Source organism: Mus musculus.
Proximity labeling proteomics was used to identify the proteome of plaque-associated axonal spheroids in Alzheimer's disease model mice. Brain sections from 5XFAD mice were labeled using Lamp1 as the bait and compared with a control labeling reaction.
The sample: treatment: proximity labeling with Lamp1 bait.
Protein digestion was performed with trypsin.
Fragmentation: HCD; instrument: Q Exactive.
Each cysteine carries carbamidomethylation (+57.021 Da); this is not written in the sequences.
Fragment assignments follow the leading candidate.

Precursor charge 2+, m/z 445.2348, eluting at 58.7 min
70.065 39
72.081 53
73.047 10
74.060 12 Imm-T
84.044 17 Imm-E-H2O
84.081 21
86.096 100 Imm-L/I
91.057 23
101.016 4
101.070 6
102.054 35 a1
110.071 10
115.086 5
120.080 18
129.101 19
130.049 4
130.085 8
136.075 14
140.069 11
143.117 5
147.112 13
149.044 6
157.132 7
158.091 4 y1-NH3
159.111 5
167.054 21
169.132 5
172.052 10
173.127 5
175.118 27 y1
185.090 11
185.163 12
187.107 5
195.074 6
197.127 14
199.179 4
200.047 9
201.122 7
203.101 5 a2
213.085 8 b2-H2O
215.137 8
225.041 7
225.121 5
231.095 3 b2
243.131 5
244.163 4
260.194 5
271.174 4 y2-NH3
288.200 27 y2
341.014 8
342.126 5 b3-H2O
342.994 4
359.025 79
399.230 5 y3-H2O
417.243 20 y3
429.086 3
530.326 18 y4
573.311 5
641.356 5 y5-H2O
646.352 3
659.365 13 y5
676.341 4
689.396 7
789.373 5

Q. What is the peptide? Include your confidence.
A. ETELELR, probability 99%